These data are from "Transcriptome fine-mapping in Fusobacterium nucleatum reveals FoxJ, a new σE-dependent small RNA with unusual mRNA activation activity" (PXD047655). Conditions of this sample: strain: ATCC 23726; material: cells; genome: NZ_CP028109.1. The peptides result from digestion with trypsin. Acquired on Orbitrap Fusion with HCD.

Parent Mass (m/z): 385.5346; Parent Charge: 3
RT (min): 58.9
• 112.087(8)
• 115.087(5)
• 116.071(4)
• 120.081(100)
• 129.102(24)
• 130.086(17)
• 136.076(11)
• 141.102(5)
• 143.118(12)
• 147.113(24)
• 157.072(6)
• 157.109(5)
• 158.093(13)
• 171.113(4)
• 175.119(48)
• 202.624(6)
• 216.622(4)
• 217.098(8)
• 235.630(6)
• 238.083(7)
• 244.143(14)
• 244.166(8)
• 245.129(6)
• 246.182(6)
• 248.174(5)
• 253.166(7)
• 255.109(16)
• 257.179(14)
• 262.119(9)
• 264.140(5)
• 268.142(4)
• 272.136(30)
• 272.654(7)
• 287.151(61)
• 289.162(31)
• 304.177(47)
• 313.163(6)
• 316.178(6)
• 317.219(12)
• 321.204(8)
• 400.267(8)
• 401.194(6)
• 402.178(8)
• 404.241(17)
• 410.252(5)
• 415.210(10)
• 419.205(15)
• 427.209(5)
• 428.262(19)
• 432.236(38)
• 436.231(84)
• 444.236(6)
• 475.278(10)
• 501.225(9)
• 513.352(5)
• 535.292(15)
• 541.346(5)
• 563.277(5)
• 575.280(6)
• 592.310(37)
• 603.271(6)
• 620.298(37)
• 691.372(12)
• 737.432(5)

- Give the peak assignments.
  175.119 y1 +R; 289.162 y2 +N; 436.231 y3 +F; 304.177 b2 +FR; 432.236 b3 +Q; 216.622 b3^2; 563.277 b4 +M; 620.298 b5 +G; 157.109 y1-H2O; 158.093 y1-NH3; 272.136 y2-NH3; 419.205 y3-NH3; 287.151 b2-NH3; 415.210 b3-NH3; 603.271 b5-NH3; 404.241 a3; 262.119 FN internal; 112.087 immonium R-NH3; 120.081 immonium F

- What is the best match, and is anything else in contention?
  FRQMGVFNR
Confidence in the match: very strong, 99%

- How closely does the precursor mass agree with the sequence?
  The computed m/z is 385.5344; the error is therefore +0.4 ppm.